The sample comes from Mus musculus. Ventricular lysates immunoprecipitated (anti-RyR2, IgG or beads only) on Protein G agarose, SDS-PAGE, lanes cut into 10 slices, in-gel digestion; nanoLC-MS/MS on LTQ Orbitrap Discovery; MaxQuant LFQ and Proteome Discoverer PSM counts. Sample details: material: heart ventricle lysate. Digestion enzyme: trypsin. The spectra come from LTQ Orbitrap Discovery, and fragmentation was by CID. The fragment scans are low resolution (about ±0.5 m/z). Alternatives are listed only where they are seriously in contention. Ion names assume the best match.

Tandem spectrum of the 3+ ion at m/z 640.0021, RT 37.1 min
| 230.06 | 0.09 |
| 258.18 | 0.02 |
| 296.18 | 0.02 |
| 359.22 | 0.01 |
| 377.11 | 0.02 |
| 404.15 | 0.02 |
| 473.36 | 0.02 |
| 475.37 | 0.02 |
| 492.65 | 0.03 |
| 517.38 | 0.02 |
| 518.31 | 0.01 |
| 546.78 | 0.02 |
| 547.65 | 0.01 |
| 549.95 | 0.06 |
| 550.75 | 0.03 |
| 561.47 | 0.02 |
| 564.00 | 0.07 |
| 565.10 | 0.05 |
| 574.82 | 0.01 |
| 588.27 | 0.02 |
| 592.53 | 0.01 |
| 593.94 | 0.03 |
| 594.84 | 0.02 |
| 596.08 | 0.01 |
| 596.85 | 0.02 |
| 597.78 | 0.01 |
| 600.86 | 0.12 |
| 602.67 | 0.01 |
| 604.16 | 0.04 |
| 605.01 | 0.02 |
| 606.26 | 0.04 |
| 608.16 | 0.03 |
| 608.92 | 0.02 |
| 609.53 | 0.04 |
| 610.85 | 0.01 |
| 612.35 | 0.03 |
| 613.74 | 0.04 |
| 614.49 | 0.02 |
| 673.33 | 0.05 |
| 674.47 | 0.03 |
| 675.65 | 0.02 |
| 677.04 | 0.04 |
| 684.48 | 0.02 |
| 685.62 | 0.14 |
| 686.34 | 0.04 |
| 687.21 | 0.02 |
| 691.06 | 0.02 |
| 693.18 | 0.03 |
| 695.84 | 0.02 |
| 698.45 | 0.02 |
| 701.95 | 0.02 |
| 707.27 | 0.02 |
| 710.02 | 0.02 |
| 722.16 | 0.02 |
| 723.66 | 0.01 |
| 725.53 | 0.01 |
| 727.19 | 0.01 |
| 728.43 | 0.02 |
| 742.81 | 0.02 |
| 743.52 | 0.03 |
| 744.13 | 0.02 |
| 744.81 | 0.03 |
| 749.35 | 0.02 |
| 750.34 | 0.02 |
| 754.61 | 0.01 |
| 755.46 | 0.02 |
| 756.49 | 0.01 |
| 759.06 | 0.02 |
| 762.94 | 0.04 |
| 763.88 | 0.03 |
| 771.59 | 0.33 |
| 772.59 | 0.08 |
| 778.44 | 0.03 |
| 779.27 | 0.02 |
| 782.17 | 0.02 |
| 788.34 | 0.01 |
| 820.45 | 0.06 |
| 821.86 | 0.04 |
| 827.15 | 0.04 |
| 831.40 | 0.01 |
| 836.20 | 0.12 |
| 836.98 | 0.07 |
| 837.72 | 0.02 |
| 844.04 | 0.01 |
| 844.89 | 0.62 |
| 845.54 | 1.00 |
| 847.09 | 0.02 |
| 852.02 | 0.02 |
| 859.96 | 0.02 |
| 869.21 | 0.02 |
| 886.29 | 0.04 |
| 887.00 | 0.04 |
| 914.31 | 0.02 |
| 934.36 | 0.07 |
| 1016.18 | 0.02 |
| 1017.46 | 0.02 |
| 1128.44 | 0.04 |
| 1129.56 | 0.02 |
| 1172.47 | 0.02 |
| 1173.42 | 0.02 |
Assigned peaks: 517.38 y4; 673.33 y6; 820.45 y7; 934.36 y8; 1128.44 y9; 685.62 y11++; 771.59 y13++; 844.89 y14++; 230.06 b2; 377.11 b3; 492.65 b8++; 821.86 b14++; 836.20 y14-H2O++ or y14-NH3++; 1129.56 y9 isotope
Leading candidate: TQFGDKIH[+57.0215]NFGVIQEK (moderate, 75%); something else (very low, 25%)